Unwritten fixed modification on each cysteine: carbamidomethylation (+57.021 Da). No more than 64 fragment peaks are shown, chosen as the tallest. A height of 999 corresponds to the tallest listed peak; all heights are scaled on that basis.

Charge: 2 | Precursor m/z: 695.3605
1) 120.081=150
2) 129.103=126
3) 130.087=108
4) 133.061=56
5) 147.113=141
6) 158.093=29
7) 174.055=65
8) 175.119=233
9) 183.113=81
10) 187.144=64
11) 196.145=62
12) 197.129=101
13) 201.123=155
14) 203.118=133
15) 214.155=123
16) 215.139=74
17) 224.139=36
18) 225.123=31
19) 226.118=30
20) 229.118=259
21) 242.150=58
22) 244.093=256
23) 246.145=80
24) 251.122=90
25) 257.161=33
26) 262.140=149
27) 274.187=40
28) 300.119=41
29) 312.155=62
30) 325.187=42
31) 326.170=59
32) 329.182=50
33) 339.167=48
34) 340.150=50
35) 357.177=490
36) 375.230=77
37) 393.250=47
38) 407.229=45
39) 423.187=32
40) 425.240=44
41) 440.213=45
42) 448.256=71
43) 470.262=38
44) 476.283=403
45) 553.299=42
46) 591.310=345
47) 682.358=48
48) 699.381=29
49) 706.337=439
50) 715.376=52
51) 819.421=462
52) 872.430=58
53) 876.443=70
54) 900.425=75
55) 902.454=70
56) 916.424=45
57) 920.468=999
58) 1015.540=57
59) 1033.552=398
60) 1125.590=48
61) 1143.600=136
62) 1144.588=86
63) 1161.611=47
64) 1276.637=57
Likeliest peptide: LDQLTLDDTTVR
ID confidence: probable, 90%
Modified residues: none
Formula: C58H100N16O23
Calculated monoisotopic mass: 1388.7147 Da
Precursor error: -6.0 ppm
Bonds covered: 10 of 11
Neutral mass: 1388.706 Da
Residues the ladder does not order: none
Matched peaks:
1) 120.081=150 <unknown>
2) 129.103=126 <unknown>
3) 130.087=108 <unknown>
4) 133.061=56 <unknown>
5) 147.113=141 <unknown>
6) 158.093=29 <y1-NH3>
7) 174.055=65 <unknown>
8) 175.119=233 <y1>
9) 183.113=81 <unknown>
10) 187.144=64 <internal LT-CO>
11) 196.145=62 <unknown>
12) 197.129=101 <internal LT-H2O>
13) 201.123=155 <a2>
14) 203.118=133 <unknown>
15) 214.155=123 <internal QL-CO>
16) 215.139=74 <internal LT>
17) 224.139=36 <unknown>
18) 225.123=31 <unknown>
19) 226.118=30 <unknown>
20) 229.118=259 <b2>
21) 242.150=58 <internal QL>
22) 244.093=256 <internal DQ>
23) 246.145=80 <unknown>
24) 251.122=90 <unknown>
25) 257.161=33 <y2-NH3>
26) 262.140=149 <unknown>
27) 274.187=40 <y2>
28) 300.119=41 <unknown>
29) 312.155=62 <unknown>
30) 325.187=42 <unknown>
31) 326.170=59 <unknown>
32) 329.182=50 <a3>
33) 339.167=48 <b3-H2O>
34) 340.150=50 <b3-NH3>
35) 357.177=490 <b3>
36) 375.230=77 <unknown>
37) 393.250=47 <unknown>
38) 407.229=45 <unknown>
39) 423.187=32 <unknown>
40) 425.240=44 <unknown>
41) 440.213=45 <unknown>
42) 448.256=71 <unknown>
43) 470.262=38 <b4>
44) 476.283=403 <y4>
45) 553.299=42 <b5-H2O>
46) 591.310=345 <y5>
47) 682.358=48 <unknown>
48) 699.381=29 <unknown>
49) 706.337=439 <y6>
50) 715.376=52 <unknown>
51) 819.421=462 <y7>
52) 872.430=58 <unknown>
53) 876.443=70 <unknown>
54) 900.425=75 <unknown>
55) 902.454=70 <y8-H2O>
56) 916.424=45 <unknown>
57) 920.468=999 <y8>
58) 1015.540=57 <y9-H2O>
59) 1033.552=398 <y9>
60) 1125.590=48 <unknown>
61) 1143.600=136 <y10-H2O>
62) 1144.588=86 <y10-NH3>
63) 1161.611=47 <y10>
64) 1276.637=57 <y11>

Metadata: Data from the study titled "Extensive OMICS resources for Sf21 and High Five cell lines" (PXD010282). The study's record names Spodoptera frugiperda and Trichoplusia ni. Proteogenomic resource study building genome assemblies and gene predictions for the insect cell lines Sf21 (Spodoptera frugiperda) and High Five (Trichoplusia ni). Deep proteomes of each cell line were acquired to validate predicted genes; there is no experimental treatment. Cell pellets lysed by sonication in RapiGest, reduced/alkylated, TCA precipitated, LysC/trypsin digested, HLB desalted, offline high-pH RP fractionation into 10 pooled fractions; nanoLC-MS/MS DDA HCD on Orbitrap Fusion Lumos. Digest: trypsin. The software merged each recognised isotope cluster into one peak at charge 1.